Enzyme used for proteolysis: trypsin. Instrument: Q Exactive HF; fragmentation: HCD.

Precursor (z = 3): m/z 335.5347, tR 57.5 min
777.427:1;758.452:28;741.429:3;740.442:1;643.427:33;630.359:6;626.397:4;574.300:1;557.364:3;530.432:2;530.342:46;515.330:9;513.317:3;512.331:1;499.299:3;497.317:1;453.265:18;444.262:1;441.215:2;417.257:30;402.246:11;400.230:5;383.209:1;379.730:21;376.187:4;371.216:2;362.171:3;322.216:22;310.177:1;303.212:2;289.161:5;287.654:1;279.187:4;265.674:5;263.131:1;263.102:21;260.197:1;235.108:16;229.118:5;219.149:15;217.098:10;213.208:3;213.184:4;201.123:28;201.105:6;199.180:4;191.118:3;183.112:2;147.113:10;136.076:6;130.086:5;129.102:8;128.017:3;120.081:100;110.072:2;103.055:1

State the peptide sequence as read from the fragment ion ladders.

The 3+ precursor ion, m/z 335.5347, has neutral mass 1003.582 Da.

Beginning at water plus a proton (19.018), read the y ions from the C-terminus:
y1 147.113: +128.095 = K
y2 303.212: +156.099 = R
y3 417.257: +114.045 = N
y4 530.342: +113.085 = L/I
y5 643.427: +113.085 = L/I
y6 758.452: +115.025 = D
Going from the last y ion to the whole peptide (MH+): 246.14 = a gap, perhaps F + V

So far the sequence reads [gap 246.14]DLLNRK, with masses in place of the unread parts. Any L could be I.

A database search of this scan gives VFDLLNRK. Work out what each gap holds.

- VF: calculated 246.137, observed 246.14
Peptide mass: 1003.581 Da (calculated).

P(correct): 0.99
Labelled peaks: 147.113: y1 +K | 303.212: y2 +R | 417.257: y3 +N | 530.342: y4 +L | 265.674: y4++ | 643.427: y5 +L | 322.216: y5++ | 758.452: y6 +D | 379.730: y6++ | 453.265: y7++ +F | 362.171: b3 +VFD | 129.102: y1-H2O | 130.086: y1-NH3 | 400.230: y3-NH3 | 512.331: y4-H2O | 513.317: y4-NH3 | 626.397: y5-NH3 | 740.442: y6-H2O | 741.429: y6-NH3 | 371.216: y6-NH3++ | 444.262: y7-H2O++ | 219.149: a2 | 201.123: int(DL-CO) | 229.118: int(DL) | 235.108: int(FD-CO) | 263.102: int(FD) | 376.187: int(FDL) | 497.317: int(LLNR) | 120.081: Imm-F